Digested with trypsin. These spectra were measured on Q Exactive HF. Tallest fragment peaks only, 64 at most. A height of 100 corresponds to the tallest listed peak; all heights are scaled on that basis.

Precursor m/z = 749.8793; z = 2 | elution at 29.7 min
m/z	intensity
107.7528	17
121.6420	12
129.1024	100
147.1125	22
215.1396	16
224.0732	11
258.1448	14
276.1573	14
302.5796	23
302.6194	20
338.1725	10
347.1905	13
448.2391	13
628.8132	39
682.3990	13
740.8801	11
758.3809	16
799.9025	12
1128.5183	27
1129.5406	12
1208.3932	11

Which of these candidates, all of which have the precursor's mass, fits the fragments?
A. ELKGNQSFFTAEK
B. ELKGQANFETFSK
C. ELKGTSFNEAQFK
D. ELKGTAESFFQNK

Answer: A
b and y ion matches: 6 for A, 4 for B, 3 for C and 3 for D.

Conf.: very strong
Ion assignments: y1 147.1125; y2 276.1573; y3 347.1905; y4 448.2391; y10 1128.5183; y11^2 628.8132; y1-H2O 129.1024; y2-H2O 258.1448; a2 215.1396; parent-H2O^2 740.8801